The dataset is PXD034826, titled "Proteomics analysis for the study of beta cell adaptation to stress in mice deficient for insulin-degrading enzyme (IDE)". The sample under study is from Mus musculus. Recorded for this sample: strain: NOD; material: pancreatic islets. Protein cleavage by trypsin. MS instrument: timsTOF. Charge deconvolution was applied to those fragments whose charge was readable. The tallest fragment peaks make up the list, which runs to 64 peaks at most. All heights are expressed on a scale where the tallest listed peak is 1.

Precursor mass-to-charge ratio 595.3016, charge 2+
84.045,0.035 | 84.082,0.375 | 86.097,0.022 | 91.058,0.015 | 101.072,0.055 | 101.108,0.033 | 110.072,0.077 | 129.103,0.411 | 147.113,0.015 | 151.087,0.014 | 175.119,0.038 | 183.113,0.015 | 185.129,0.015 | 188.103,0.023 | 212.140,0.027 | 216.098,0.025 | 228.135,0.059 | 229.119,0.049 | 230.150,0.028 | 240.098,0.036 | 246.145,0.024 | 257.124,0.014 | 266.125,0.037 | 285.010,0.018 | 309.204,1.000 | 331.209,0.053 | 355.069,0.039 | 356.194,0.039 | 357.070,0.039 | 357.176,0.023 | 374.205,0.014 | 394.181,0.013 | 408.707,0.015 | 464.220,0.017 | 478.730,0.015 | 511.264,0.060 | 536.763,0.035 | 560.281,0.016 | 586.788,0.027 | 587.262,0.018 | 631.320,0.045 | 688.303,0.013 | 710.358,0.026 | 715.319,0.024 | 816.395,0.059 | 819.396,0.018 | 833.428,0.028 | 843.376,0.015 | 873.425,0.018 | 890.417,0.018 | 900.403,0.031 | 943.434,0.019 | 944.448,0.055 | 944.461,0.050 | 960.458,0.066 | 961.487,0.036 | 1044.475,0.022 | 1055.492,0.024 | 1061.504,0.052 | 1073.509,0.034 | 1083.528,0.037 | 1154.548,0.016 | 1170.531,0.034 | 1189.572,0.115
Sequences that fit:
  KTSYAQHQQV (99%)
Mods: none
Elemental formula: C51H80N16O17
Calculated monoisotopic mass: 1188.5887 Da
Precursor mass error: -0.1 ppm
Share of listed intensity explained: 36%
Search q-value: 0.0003
Measured neutral mass: 1188.589 Da
Order not fixed by the main ion series: A5-Q6
Fragment annotation:
84.045,imm Q-NH3
84.082,imm K-NH3
101.072,imm Q
101.108,a(1)
110.072,imm H
212.140,b(2)-H2O
228.135,y(2)-H2O
229.119,y(2)-NH3
230.150,b(2)
246.145,y(2)
356.194,y(3)-H2O
357.176,y(3)-NH3
374.205,y(3)
408.707,b(7) 2+
464.220,b(8)-NH3 2+
511.264,y(4)
536.763,b(9) 2+
586.788,prec-NH3 2+
710.358,y(6)
816.395,b(7)
873.425,y(7)
943.434,y(8)-NH3
944.461,b(8)
960.458,y(8)
1044.475,y(9)-NH3
1055.492,b(9)-NH3
1061.504,y(9)